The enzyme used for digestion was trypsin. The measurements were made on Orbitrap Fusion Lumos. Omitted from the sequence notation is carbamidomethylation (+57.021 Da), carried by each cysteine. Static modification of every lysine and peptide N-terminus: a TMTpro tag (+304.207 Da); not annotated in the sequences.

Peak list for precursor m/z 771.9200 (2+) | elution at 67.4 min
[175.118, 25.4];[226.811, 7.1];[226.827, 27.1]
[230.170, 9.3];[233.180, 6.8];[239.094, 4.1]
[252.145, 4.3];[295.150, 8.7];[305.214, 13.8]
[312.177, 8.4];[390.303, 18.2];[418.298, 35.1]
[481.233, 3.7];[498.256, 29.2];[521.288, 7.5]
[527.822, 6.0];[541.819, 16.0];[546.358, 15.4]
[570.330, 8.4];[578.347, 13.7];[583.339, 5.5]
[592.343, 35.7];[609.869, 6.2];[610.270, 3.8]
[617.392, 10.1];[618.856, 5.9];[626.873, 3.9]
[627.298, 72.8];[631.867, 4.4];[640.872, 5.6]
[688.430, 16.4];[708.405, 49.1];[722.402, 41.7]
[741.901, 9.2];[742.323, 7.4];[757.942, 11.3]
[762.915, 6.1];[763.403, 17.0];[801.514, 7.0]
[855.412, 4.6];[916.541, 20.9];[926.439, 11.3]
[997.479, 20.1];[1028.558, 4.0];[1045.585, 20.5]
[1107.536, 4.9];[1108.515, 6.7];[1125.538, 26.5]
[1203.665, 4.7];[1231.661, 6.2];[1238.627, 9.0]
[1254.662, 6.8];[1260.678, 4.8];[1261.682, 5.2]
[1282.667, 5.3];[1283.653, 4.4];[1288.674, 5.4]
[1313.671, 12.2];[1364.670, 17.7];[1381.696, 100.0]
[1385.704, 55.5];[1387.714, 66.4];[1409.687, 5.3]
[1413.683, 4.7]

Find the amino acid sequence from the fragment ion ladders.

The 2+ precursor at m/z 771.9200 corresponds to a neutral mass of 1541.825 Da.

y ions read from the C-terminal end; the starting point is water plus a proton (19.018):
y1 175.118: +156.100 = R
y2 312.177: +137.059 = H
y3 498.256: +186.079 = W
y4 627.298: +129.042 = E
y5 742.323: +115.025 = D
y6 855.412: +113.089 = L/I
y7 926.439: +71.027 = A
y8 997.479: +71.040 = A
y9 1125.538: +128.059 = Q
Whole peptide (MH+) minus the last y ion: 417.29 = L/I with the terminal +304.21

Reading the b ions from the N-terminus, with a proton (1.007) as the start:
b1 418.298: +417.291 = L/I with the terminal +304.21
b2 546.358: +128.060 = Q
b3 617.392: +71.034 = A
b4 688.430: +71.038 = A
b5 801.514: +113.084 = L/I
b6 916.541: +115.027 = D
b7 1045.585: +129.044 = E
b8 1231.661: +186.076 = W
Interval from the last b ion to the full peptide (MH+ less H2O): 293.16 = possibly H + R

Peptide match IQAALDEWHR; calc. mass 1541.828 Da. The ladders do not distinguish L from I.

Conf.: 0.99
Marked peaks: 175.12: y1+ | 295.15: y2-NH3+ | 305.21: whole tag | 312.18: y2+ | 390.30: a1+ | 418.30: b1+ | 481.23: y3-NH3+ | 498.26: y3+ | 546.36: b2+ | 610.27: y4-NH3+ | 617.39: b3+ | 627.30: y4+ | 688.43: b4+ | 742.32: y5+ | 762.92: precursor-H2O++ | 763.40: precursor-NH3++ | 801.51: b5+ | 855.41: y6+ | 916.54: b6+ | 926.44: y7+ | 997.48: y8+ | 1028.56: b7-NH3+ | 1045.59: b7+ | 1107.54: y9-H2O+ | 1108.52: y9-NH3+ | 1125.54: y9+ | 1203.67: a8+ | 1231.66: b8+